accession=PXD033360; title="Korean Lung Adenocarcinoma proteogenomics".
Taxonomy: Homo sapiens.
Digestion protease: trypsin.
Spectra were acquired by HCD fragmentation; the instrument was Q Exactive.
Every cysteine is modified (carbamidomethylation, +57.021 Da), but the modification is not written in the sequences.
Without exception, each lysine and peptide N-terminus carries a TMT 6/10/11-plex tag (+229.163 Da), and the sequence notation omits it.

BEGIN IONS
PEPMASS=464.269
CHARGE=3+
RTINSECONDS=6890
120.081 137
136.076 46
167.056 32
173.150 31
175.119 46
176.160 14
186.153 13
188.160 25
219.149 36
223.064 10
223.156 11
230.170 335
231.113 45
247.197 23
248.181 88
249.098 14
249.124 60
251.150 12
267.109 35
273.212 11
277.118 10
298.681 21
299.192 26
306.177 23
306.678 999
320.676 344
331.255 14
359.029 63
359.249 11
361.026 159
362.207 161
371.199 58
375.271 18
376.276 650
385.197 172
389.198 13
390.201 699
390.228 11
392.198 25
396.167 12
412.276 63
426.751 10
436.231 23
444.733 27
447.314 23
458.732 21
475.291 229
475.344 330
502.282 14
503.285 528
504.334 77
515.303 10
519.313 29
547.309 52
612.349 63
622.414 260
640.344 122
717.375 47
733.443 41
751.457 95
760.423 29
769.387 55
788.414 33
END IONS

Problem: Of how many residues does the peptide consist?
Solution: Number of residues: 7.

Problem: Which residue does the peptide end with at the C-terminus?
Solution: It is lysine (K).

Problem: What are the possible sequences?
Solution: CLHEFVK, probability 99%

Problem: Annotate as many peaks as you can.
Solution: {"390.201": "b1", "376.276": "y1", "503.285": "b2", "320.676": "b3^2", "230.170": "whole tag", "475.344": "y2", "622.414": "y3", "475.291": "a2", "385.197": "b4^2", "362.207": "a1", "120.081": "F immonium", "640.344": "b3", "751.457": "y4", "612.349": "a3", "249.124": "int. EF-CO", "769.387": "b4", "733.443": "y4-H2O", "267.109": "int. HE", "458.732": "b5^2", "249.098": "int. HE-H2O", "251.150": "int. LH", "223.156": "int. LH-CO", "359.249": "y1-NH3", "277.118": "int. EF"}

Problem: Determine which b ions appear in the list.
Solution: b1, b2, b3, b4 and b5.

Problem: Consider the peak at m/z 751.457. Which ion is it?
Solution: The ion y4 gives the peak at m/z 751.457; it corresponds to the last 4 residues (EFVK), charge 1+.

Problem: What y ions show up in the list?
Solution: y1, y2, y3 and y4.